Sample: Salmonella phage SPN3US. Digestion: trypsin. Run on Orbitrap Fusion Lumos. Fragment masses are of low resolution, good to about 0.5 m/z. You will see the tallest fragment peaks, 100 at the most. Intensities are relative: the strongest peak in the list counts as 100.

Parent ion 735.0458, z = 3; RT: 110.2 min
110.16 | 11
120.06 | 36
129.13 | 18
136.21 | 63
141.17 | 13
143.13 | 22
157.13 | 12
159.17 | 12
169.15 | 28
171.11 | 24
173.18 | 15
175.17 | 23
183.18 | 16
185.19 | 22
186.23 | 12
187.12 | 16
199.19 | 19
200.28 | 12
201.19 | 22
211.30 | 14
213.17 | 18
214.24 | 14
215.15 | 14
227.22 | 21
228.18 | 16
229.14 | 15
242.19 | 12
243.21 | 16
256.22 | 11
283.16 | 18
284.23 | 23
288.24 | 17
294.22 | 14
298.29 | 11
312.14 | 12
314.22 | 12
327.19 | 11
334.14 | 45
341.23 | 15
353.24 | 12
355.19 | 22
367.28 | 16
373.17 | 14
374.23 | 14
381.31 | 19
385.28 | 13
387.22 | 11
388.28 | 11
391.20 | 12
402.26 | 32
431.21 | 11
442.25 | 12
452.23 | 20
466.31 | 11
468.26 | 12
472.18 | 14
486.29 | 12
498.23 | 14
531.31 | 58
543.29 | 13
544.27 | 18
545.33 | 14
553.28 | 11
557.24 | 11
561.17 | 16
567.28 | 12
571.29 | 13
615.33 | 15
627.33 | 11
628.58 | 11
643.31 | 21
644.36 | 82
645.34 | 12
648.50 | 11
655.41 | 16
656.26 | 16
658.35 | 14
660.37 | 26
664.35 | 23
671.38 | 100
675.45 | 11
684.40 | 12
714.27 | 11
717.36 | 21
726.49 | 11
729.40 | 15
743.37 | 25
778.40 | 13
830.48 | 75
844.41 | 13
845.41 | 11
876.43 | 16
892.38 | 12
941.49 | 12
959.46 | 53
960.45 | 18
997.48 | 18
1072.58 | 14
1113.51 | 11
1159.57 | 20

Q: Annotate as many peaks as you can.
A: 143.13 [a2], 157.13 [y1-H2O], 171.11 [b2], 175.17 [y1], 288.24 [y2], 334.14 [b3], 402.26 [y3], 531.31 [y4], 543.29 [b5-H2O], 544.27 [b5-NH3], 627.33 [y5-NH3], 643.31 [b6-NH3], 644.36 [y5], 645.34 [y5 isotope], 660.37 [b6], 664.35 [y12++], 743.37 [y6 or b7-H2O], 830.48 [y7], 876.43 [b8], 941.49 [y8-H2O], 959.46 [y8], 960.45 [y8 isotope], 1072.58 [y9], 1113.51 [b11-H2O], 1159.57 [y10]

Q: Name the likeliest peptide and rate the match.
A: GLM[+31.9898]LNVTDPASIESVLENIR, 90%

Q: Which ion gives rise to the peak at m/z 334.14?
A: m/z 334.14 is identified as b3, representing the first 3 residues (GLM), charge 1+.